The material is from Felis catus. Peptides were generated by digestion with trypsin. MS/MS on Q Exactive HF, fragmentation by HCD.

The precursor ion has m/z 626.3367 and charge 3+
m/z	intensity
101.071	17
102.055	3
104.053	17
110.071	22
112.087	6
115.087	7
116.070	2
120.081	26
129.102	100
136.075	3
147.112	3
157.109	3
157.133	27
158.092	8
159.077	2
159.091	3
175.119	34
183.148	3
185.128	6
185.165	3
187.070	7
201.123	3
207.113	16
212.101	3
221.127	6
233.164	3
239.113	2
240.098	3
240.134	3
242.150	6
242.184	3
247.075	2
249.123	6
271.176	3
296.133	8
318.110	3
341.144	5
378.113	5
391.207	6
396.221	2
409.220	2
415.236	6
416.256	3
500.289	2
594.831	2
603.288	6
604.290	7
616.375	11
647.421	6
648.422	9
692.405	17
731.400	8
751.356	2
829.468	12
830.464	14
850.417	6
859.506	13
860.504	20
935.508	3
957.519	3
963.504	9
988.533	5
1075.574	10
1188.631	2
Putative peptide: ALQQTFLSEKDSLLQR
Match confidence: 99%
Competing matches: none found
Mods: none
Formula: C82H137N23O27
Share of listed intensity explained: 32%
Backbone bonds with an ion: 9 of 15
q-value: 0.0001
Protein: Plectin (PYGM, A0ABI7VTX6)
Residues: 2876-2891
Species: Felis catus
What each peak is:
101.071	17	Imm-Q
102.055	3	Imm-E
104.053	17	unknown
110.071	22	unknown
112.087	6	Imm-R-NH3
115.087	7	unknown
116.070	2	unknown
120.081	26	Imm-F
129.102	100	unknown
136.075	3	unknown
147.112	3	unknown
157.109	3	y(1)-H2O
157.133	27	a(2)
158.092	8	y(1)-NH3
159.077	2	unknown
159.091	3	unknown
175.119	34	y(1)
183.148	3	unknown
185.128	6	b(2)
185.165	3	unknown
187.070	7	unknown
201.123	3	unknown
207.113	16	unknown
212.101	3	unknown
221.127	6	unknown
233.164	3	unknown
239.113	2	unknown
240.098	3	unknown
240.134	3	unknown
242.150	6	unknown
242.184	3	unknown
247.075	2	unknown
249.123	6	unknown
271.176	3	unknown
296.133	8	unknown
318.110	3	unknown
341.144	5	unknown
378.113	5	unknown
391.207	6	unknown
396.221	2	unknown
409.220	2	unknown
415.236	6	unknown
416.256	3	y(3)
500.289	2	unknown
594.831	2	y(10)++
603.288	6	unknown
604.290	7	unknown
616.375	11	y(5)
647.421	6	unknown
648.422	9	unknown
692.405	17	unknown
731.400	8	y(6)
751.356	2	unknown
829.468	12	unknown
830.464	14	unknown
850.417	6	unknown
859.506	13	y(7)
860.504	20	unknown
935.508	3	unknown
957.519	3	unknown
963.504	9	unknown
988.533	5	y(8)
1075.574	10	y(9)
1188.631	2	unknown